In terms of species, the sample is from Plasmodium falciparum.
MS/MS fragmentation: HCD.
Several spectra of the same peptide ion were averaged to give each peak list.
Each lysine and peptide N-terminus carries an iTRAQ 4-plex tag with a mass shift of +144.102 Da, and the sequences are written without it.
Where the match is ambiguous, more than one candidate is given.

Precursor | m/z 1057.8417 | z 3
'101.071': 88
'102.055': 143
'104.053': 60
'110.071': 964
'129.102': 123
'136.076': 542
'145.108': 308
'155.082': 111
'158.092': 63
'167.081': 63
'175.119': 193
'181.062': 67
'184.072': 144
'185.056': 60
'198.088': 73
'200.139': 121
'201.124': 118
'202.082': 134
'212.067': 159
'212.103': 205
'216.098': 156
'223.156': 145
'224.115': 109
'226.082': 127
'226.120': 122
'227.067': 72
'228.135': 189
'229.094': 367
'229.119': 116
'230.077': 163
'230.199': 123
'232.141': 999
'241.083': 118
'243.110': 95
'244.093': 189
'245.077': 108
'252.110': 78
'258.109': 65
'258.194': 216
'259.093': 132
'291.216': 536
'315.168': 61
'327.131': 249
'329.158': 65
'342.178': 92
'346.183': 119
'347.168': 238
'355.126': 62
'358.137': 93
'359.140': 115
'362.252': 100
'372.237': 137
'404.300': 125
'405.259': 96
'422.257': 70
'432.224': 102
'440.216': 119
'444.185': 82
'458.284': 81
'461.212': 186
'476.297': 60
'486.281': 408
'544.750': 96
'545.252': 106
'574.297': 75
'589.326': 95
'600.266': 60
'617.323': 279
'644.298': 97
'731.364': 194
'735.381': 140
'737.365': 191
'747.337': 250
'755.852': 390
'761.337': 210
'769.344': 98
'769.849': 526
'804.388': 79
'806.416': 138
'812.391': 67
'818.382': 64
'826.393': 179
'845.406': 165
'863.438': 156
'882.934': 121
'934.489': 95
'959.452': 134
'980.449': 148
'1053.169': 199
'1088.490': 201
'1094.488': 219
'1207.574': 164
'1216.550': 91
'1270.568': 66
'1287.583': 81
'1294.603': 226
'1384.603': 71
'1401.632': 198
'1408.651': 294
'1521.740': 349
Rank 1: LNNMNNNEQANHIINSLNNEYLNNGR (confidence 0.99)
Modified residues: only the fixed ones
Elemental formula: C127[13C]3H207N44[15N]O46S
Monoisotopic mass: 3170.5034 Da
Intensity explained: 43%
Backbone bonds with an ion: 17 of 25
Order taken from the database: N15-N23
Fragment annotation:
| m/z | ion |
|---|---|
| 175.119 | y1+ |
| 232.141 | y2+ |
| 346.183 | y3+ |
| 258.194 | b1+ |
| 372.237 | b2+ |
| 486.281 | b3+ |
| 617.323 | b4+ |
| 731.364 | b5+ |
| 845.406 | b6+ |
| 959.452 | b7+ |
| 1088.490 | b8+ |
| 1216.550 | b9+ |
| 1287.583 | b10+ |
| 1401.632 | b11+ |
| 769.849 | b12++ |
| 826.393 | b13++ |
| 882.934 | b14++ |
| 158.092 | y1-NH3+ |
| 329.158 | y3-NH3+ |
| 1270.568 | b10-NH3+ |
| 1384.603 | b11-NH3+ |
| 761.337 | b12-NH3++ |
| 230.199 | a1+ |
| 458.284 | a3+ |
| 589.326 | a4+ |
| 315.168 | internal-INS |
| 342.178 | internal-LNN |
| 358.137 | internal-NNE |
| 101.071 | immonium Q |
| 102.055 | immonium E |
| 104.053 | immonium M |
| 110.071 | immonium H |
| 136.076 | immonium Y |
| 145.108 | tag ion |